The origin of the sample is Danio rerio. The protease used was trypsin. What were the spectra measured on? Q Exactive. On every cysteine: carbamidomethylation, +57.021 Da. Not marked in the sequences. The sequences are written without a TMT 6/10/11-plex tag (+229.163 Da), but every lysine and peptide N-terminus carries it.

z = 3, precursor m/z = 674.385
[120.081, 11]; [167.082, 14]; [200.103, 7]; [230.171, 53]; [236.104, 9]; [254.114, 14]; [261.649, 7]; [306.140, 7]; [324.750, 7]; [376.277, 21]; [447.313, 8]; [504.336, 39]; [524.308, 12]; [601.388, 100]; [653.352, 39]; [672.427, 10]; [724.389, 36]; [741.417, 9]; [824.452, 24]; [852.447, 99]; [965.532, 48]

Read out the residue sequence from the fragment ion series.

The precursor sits at m/z 674.385 with charge 3+, so the neutral mass is 2020.133 Da.

y series, C-terminal end first, starting from the mass of water plus a proton (19.018):
y1 376.277: +357.259 = K(+229.16)
y2 447.313: +71.036 = A
y3 504.336: +57.023 = G
y4 601.388: +97.052 = P
y5 672.427: +71.039 = A
Last y ion to whole peptide (MH+): 1348.71 = an unresolved gap

The b ions, taken from the N-terminus, build up from a proton (1.007):
b2 524.308: +523.301 = a mass that would fit F + F, after taking off the terminal +229.16
b3 653.352: +129.044 = E
b4 724.389: +71.037 = A
b5 852.447: +128.058 = Q
b6 965.532: +113.085 = L/I

Across the two ladders, b 965.532 to the complement of y 672.427: 384.19 = an unresolved gap

So far the sequence reads <523.301>EAQL<384.19>APGAK, with masses in place of the unread parts. Each L may be isoleucine.

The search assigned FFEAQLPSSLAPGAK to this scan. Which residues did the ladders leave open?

[TMT6plex]-FF weighs 523.300, for the gap of 523.301.
PSSL weighs 384.201, for the gap of 384.19.
Its calculated mass is 2020.140 Da, and the precursor gives 2020.133.

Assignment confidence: 99%
Ion assignments: {"imm F": 120.081, "int(AQ)": 200.103, "intact tag": 230.171, "y1": 376.277, "y2": 447.313, "y3": 504.336, "b2": 524.308, "y4": 601.388, "b3": 653.352, "y5": 672.427, "b4": 724.389, "a5": 824.452, "b5": 852.447, "b6": 965.532}